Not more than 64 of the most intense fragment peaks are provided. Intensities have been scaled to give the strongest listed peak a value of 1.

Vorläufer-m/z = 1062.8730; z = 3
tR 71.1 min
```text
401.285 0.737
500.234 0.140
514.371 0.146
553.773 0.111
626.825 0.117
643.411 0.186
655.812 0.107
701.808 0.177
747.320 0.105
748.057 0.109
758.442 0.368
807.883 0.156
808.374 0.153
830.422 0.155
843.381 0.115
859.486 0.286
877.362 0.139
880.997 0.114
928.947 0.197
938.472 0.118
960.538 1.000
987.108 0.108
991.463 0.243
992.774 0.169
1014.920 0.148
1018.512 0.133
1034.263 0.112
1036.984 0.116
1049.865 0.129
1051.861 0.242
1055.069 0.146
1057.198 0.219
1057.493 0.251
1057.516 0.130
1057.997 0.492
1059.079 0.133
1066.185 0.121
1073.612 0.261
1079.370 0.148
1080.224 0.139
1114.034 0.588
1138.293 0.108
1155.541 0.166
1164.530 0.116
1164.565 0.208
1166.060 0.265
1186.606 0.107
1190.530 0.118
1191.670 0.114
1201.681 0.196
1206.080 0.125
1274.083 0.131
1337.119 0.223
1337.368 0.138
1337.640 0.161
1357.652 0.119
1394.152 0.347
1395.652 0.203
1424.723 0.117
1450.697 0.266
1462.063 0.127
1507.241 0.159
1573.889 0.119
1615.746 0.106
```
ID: (cam)-SSRPEFDWQDPLVLEEQLTTDEILIR
Match probability: 25%
Other contenders: something else - 75%
Peak assignments: 401.285 = y3+; 514.371 = y4+; 643.411 = y5+; 758.442 = y6+; 859.486 = y7+; 960.538 = y8+; 1073.612 = y9+; 1201.681 = y10+; 1190.530 = b9+; 701.808 = b11++; 807.883 = b13++; 928.947 = b15++; 1057.493 = b17++; 1114.034 = b18++; 1164.565 = b19++; 1337.119 = b22++; 1155.541 = b19-H2O++; 1206.080 = b20-H2O++; 1057.198 = precursor-NH3+++; 500.234 = int LEEQ; 1057.997 = b17++ isotope

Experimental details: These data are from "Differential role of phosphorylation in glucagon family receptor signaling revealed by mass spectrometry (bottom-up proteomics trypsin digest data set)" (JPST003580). The biological material was derived from Homo sapiens. The sample: strain: FreeStyle 293-F; material: cells; treatment: vehicle (DMSO); time: 10 min. Digest: trypsin.